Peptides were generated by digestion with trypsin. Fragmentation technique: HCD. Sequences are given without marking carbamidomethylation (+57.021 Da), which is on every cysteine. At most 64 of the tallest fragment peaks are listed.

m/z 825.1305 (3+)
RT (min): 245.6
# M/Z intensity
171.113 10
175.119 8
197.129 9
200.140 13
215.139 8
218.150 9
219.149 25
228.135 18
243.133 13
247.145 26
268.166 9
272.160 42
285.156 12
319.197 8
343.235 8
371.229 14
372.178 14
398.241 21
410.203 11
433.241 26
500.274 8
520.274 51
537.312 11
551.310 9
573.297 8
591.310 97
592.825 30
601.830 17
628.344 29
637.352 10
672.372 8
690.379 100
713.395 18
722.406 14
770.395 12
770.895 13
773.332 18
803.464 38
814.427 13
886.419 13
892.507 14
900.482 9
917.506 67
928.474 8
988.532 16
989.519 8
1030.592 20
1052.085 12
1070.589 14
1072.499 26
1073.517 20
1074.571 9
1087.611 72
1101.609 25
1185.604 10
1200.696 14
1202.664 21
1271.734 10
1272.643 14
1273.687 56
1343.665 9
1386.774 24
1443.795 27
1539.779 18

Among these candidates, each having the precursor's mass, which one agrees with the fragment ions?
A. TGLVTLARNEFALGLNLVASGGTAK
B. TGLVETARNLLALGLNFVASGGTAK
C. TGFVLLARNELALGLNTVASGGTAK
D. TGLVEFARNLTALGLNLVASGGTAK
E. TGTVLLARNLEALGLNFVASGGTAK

Chosen: D (TGLVEFARNLTALGLNLVASGGTAK). Per candidate, the matched b and y ions number 24 for A, 12 for B, 9 for C, 27 for D and 7 for E.

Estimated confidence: 98%
Explained peaks: GL internal at 171.113; LT-H2O internal at 197.129; y2-H2O at 200.140; LT internal at 215.139; y2 at 218.150; NL internal at 228.135; b3 at 272.160; GLN internal at 285.156; y3 at 319.197; a4 at 343.235; b4 at 371.229; LGLN internal at 398.241; y5 at 433.241; b5 at 500.274; y6 at 520.274; b10++ at 551.310; y7-H2O at 573.297; y7 at 591.310; b11-H2O++ at 592.825; b11++ at 601.830; b12-H2O++ at 628.344; b12++ at 637.352; y8-H2O at 672.372; y8 at 690.379; b14-H2O++ at 713.395; b14++ at 722.406; y9 at 803.464; b17++ at 892.507; y10-NH3 at 900.482; y10 at 917.506; b9 at 988.532; y11 at 1030.592; y21++ at 1052.085; y12-NH3 at 1070.589; y12 at 1087.611; b10 at 1101.609; y13 at 1200.696; b11 at 1202.664; y14 at 1271.734; b12 at 1273.687; b13 at 1386.774; b14 at 1443.795